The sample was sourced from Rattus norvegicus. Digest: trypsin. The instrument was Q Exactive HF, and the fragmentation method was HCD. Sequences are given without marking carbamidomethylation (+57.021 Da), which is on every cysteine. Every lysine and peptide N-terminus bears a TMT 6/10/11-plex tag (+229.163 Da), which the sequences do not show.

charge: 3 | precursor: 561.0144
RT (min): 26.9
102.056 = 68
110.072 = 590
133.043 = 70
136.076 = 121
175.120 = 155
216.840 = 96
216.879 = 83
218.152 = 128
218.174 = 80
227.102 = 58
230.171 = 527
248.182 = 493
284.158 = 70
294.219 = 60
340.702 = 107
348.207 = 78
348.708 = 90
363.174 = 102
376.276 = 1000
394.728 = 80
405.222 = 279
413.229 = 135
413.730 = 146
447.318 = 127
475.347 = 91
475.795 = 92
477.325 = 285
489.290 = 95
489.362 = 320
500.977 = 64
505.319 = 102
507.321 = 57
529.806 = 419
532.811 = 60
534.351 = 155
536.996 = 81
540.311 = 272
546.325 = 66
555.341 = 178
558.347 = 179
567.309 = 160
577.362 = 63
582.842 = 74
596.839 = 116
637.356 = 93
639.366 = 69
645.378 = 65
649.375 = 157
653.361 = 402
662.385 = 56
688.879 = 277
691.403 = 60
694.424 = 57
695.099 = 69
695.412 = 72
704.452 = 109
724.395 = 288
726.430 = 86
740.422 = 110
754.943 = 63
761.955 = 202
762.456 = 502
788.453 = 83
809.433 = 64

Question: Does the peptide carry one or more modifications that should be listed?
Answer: No, none to report.

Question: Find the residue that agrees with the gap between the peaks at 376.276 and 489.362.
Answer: That is a gap of 113.086, so it matches leucine or isoleucine (L/I) (residue mass 113.084).

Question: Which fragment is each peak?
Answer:
- y1, 376.276
- tag ion, 230.171
- y2, 489.362
- prec-NH3(3+), 555.341
- b6(2+), 596.839
- y4, 704.452
- b4(2+), 489.290
- imm(E), 102.056
- b5(2+), 532.811
- b1(2+), 294.219

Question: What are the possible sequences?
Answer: KFNESQIK
Confidence in the match: 0.98